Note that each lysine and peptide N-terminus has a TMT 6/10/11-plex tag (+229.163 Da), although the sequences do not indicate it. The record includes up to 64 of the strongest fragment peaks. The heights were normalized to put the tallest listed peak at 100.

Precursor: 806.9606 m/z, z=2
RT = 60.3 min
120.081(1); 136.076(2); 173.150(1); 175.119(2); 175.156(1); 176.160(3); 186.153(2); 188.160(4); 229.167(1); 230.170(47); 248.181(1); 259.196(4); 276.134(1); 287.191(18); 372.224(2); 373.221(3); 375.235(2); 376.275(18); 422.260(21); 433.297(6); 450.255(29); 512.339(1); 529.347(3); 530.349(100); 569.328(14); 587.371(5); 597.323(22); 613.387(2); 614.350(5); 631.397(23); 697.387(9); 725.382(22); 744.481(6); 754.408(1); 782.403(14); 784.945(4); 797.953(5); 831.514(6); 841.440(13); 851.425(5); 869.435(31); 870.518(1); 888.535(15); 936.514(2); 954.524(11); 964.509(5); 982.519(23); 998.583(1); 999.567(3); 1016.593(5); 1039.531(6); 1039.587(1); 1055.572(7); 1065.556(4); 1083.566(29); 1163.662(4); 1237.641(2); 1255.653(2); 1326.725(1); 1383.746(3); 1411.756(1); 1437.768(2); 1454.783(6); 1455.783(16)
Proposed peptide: GYFQGSLTPGK (confidence 99%)
PTMs: only the fixed ones; Calculated mass: 1611.9026 Da; Mass error: +2.5 ppm; Matched intensity: 87%; Cleavages seen: 10 of 10; Protein match: RE03883p (Dmel\CG13321, Q7JZZ3); Organism: Drosophila melanogaster; Precursor neutral mass: 1611.907 Da; Residues the ladder does not order: none
Fragment annotation: y1+ = 376.275 | y2+ = 433.297 | y3+ = 530.349 | y4+ = 631.397 | y5+ = 744.481 | y6+ = 831.514 | y7+ = 888.535 | y8+ = 1016.593 | y9+ = 1163.662 | y10+ = 1326.725 | b1+ = 287.191 | b2+ = 450.255 | b3+ = 597.323 | b4+ = 725.382 | b5+ = 782.403 | b6+ = 869.435 | b7+ = 982.519 | b8+ = 1083.566 | b10+ = 1237.641 | y3-H2O+ = 512.339 | y4-H2O+ = 613.387 | y7-H2O+ = 870.518 | y8-H2O+ = 998.583 | y8-NH3+ = 999.567 | b6-H2O+ = 851.425 | b7-H2O+ = 964.509 | b8-H2O+ = 1065.556 | a1+ = 259.196 | a2+ = 422.260 | a3+ = 569.328 | a4+ = 697.387 | a5+ = 754.408 | a6+ = 841.440 | a7+ = 954.524 | a8+ = 1055.572 | prec-H2O++ = 797.953 | internal FQ = 276.134 | immonium F = 120.081 | immonium Y = 136.076 | whole tag = 230.170

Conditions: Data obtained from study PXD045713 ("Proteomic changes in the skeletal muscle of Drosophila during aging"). Species of origin: Drosophila melanogaster. Conditions of this sample: run type: fraction series; strain: w1118; material: thorax (skeletal muscle), male; mixed conditions: age 1 week and 8 weeks; fraction: 6. Proteolysis: trypsin. Note that the data were acquired on Orbitrap Fusion with HCD fragmentation.